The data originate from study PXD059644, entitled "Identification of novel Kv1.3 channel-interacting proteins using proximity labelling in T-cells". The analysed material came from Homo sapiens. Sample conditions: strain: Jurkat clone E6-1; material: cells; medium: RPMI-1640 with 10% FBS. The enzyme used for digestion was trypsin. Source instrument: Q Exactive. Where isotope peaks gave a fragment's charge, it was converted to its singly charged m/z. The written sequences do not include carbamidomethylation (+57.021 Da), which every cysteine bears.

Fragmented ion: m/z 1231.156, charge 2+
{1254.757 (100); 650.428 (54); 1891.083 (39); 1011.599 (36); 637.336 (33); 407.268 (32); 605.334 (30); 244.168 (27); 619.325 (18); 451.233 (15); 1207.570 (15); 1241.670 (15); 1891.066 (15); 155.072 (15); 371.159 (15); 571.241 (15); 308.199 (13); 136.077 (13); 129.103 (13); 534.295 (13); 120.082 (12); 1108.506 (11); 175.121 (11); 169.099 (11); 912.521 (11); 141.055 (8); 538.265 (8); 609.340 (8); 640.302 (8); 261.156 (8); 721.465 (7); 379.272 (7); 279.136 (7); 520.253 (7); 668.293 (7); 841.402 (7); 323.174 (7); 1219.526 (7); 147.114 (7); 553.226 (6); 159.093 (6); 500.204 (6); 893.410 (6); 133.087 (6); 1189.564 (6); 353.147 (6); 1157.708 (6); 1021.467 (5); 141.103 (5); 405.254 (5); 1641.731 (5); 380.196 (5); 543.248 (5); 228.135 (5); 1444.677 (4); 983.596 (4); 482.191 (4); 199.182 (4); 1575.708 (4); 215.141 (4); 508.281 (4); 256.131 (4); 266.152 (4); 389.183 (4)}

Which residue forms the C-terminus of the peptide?
K (lysine).

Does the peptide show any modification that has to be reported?
No modification to report.

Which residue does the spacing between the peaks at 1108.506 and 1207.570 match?
Observed 99.064, residue mass 99.068, matched to valine (V).

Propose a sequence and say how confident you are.
PASDEAPPGAGASVPPPLEAPPLVPK
How sure: confident

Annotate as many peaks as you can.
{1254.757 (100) y12+; 650.428 (54) y6+; 1891.083 (39) y20+; 1011.599 (36) none; 637.336 (33) none; 407.268 (32) int. PPLV; 605.334 (30) int. PPPLEA; 244.168 (27) y2+; 619.325 (18) none; 451.233 (15) int. PPGAGA; 1207.570 (15) b14+; 1241.670 (15) none; 1891.066 (15) none; 155.072 (15) none; 371.159 (15) b4+; 571.241 (15) b6+; 308.199 (13) int. PPL; 136.077 (13) none; 129.103 (13) y1-H2O+; 534.295 (13) int. PPPLE; 120.082 (12) none; 1108.506 (11) b13+; 175.121 (11) none; 169.099 (11) b2+; 912.521 (11) none; 141.055 (8) none; 538.265 (8) none; 609.340 (8) none; 640.302 (8) a7+; 261.156 (8) none; 721.465 (7) y7+; 379.272 (7) none; 279.136 (7) none; 520.253 (7) none; 668.293 (7) b7+; 841.402 (7) none; 323.174 (7) int. APPG; 1219.526 (7) none; 147.114 (7) y1+; 553.226 (6) b6-H2O+; 159.093 (6) none; 500.204 (6) b5+; 893.410 (6) b10+; 133.087 (6) none; 1189.564 (6) b14-H2O+; 353.147 (6) b4-H2O+; 1157.708 (6) y11+; 1021.467 (5) b12+; 141.103 (5) a2+; 405.254 (5) int. PPPL; 1641.731 (5) none; 380.196 (5) int. PPGAG; 543.248 (5) a6+; 228.135 (5) a3+; 1444.677 (4) none; 983.596 (4) none; 482.191 (4) b5-H2O+; 199.182 (4) none; 1575.708 (4) none; 215.141 (4) none; 508.281 (4) int. PPLEA; 256.131 (4) b3+; 266.152 (4) int. APP; 389.183 (4) none}

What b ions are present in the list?
b2, b3, b4, b5, b6, b7, b10, b12, b13 and b14.

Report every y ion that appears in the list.
y1, y2, y6, y7, y11, y12 and y20.

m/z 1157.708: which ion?
m/z: 1157.708 | Ion: y11+ | Description: the last 11 residues (PPLEAPPLVPK), charge 1+